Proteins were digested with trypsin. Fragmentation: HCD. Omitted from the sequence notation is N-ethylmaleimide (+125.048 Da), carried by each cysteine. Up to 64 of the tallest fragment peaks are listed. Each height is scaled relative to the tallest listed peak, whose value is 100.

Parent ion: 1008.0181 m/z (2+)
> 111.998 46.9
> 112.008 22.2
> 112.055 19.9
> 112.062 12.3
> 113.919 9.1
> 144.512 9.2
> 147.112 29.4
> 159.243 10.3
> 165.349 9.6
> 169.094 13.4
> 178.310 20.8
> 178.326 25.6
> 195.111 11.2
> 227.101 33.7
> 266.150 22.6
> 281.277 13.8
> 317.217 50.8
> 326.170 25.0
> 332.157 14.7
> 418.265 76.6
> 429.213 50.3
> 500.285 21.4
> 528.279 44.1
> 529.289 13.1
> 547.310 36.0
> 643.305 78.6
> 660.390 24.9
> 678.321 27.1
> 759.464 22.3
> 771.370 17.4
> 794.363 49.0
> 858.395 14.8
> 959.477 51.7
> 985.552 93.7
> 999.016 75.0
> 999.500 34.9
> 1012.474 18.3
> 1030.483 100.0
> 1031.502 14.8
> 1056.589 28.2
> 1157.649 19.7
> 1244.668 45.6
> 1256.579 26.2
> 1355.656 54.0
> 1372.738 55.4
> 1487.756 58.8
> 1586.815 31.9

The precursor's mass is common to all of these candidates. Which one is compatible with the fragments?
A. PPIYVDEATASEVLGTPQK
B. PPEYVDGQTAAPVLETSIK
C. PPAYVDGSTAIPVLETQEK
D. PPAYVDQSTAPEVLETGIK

D; PPAYVDQSTAPEVLETGIK. The counts of b and y ions that match are 3 for A, 3 for B, 11 for C and 24 for D.

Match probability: 0.99
Matched peaks:
ion	m/z
y1	147.112
b2	195.111
internal-PE	227.101
b3	266.150
y3	317.217
internal-PEV	326.170
internal-PAY	332.157
y4	418.265
b4	429.213
a5	500.285
b5	528.279
y5-H2O	529.289
y5	547.310
b6	643.305
y6	660.390
y7	759.464
b7	771.370
b8	858.395
y18++	959.477
y9	985.552
precursor-H2O++	999.016
precursor-NH3++	999.500
b10-H2O	1012.474
b10	1030.483
y10	1056.589
y11	1157.649
y12	1244.668
b12	1256.579
b13	1355.656
y13	1372.738
y14	1487.756
y15	1586.815